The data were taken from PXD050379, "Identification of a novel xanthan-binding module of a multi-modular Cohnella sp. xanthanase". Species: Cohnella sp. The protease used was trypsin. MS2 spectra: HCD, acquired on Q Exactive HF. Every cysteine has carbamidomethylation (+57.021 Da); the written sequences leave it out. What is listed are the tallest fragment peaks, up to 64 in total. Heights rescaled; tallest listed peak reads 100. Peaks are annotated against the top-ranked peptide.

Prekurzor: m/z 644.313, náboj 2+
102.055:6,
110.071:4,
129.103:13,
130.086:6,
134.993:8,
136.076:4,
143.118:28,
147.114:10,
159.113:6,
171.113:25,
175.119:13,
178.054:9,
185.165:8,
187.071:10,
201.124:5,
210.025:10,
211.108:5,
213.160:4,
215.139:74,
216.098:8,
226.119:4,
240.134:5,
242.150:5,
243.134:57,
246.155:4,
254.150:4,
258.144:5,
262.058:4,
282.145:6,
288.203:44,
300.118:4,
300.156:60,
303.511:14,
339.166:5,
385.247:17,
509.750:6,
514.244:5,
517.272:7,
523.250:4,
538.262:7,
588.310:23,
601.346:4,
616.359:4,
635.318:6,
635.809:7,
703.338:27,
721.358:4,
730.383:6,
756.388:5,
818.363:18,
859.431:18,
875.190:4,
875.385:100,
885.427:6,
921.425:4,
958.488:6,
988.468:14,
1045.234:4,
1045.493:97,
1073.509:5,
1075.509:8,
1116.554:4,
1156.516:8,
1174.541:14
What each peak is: 175.119 y1; 288.203 y2; 517.272 y4; 588.310 y5; 703.338 y6; 818.363 y7; 875.385 y8; 988.468 y9; 1045.493 y10; 523.250 y10++; 1174.541 y11; 243.134 b2; 300.156 b3; 514.244 y10-H2O++; 1156.516 y11-H2O; 282.145 b3-H2O; 215.139 a2; 143.118 int. GL-CO; 171.113 int. GL; 187.071 int. EG; 102.055 immonium E
ID: LEGLGDN(deam)ANDLR
Assignment confidence: likely
Close rivals: IEGLGDN(deam)ANDLR (long shot)
Leucine and isoleucine cannot be told apart here.
Precursor neutral mass: 1286.611 Da